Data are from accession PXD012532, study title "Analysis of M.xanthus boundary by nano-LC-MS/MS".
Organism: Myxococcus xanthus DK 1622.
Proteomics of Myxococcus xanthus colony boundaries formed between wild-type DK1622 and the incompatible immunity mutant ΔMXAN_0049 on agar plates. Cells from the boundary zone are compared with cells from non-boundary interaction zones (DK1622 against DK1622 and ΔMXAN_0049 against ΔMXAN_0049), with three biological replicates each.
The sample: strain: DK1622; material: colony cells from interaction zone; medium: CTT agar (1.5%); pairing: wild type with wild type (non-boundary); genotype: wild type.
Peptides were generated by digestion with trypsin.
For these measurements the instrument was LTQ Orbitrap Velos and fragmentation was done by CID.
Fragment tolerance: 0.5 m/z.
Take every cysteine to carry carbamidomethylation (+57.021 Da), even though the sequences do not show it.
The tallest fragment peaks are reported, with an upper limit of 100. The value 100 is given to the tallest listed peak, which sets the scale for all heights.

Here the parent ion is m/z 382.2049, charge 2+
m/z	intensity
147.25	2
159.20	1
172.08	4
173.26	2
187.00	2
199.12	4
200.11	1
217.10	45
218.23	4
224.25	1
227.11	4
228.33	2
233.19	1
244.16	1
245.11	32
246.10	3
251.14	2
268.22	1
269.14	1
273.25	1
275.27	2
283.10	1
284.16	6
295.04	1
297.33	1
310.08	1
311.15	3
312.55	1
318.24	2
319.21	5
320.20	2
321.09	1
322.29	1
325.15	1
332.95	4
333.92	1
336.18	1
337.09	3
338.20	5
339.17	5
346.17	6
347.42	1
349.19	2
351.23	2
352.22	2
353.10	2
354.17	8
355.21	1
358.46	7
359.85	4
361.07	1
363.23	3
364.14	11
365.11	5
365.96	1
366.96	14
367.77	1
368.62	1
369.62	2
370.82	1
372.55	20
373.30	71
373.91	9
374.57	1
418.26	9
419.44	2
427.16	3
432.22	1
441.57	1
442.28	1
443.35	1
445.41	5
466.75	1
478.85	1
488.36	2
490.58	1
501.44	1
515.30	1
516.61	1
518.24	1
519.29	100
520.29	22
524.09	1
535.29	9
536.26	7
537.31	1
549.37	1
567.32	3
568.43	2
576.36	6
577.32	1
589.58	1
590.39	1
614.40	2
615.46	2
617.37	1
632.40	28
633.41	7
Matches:
* MLTVGDK (confidence 98%)
Precursor error: +0.9 ppm
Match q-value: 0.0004
Source protein: Alkyl hydroperoxide reductase C (ahpC, Q1DC07)
Position in protein: 1-7
Protein's organism: Myxococcus xanthus
Neutral mass: 762.395 Da
Order taken from the database: G5-K7
Assigned peaks: 217.10 (a2); 227.11 (b2-H2O); 245.11 (b2); 319.21 (y3); 346.17 (b3); 373.30 (prec-H2O^2); 418.26 (y4); 419.44 (y4+i); 445.41 (b4); 519.29 (y5); 520.29 (y5+i); 632.40 (y6); 633.41 (y6+i)